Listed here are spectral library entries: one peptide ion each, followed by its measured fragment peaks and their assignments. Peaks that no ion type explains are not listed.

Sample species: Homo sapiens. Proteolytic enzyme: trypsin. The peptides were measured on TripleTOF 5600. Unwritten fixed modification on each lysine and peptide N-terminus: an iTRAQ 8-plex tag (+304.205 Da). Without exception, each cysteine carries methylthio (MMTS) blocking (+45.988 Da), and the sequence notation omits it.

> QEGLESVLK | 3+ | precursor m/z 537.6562
451.315 = 100.0 [y1],
564.396 = 54.8 [y2],
619.335 = 43.6 [b3],
930.469 = 23.4 [b6-18],
433.271 = 23.4 [b1],
305.212 = 22.4 [whole tag],
732.413 = 19.3 [b4],
861.462 = 14.5 [b5],
948.486 = 11.1 [b6],
434.288 = 7.9 [y1-17],
750.506 = 6.7 [y4]
How sure: near certain